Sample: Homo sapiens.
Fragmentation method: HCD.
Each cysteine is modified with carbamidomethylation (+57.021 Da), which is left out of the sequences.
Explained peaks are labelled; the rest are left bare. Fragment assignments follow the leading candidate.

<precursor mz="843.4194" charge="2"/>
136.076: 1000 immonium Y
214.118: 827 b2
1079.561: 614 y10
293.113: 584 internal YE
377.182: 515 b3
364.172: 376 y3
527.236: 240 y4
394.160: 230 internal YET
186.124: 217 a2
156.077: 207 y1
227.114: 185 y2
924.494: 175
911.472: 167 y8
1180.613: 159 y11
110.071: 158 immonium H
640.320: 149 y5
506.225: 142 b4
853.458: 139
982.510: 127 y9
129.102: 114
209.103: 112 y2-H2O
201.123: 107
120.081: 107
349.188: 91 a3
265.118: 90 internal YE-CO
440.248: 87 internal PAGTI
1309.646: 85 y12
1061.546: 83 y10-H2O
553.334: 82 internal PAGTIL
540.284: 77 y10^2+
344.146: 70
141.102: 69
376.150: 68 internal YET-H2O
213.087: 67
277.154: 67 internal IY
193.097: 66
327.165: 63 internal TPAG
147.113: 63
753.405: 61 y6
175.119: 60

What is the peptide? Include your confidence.
* (carb)-GIYETPAGTILYHAH - 0.99

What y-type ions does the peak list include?
y1, y2, y3, y4, y5, y6, y8, y9, y10, y11 and y12.

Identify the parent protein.
Argininosuccinate synthase (ASS1, P00966), residues 280 to 294.

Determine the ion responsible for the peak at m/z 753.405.
You are looking at y6 at m/z 753.405, which corresponds to the last 6 residues (ILYHAH), charge 1+.

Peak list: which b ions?
b2, b3 and b4.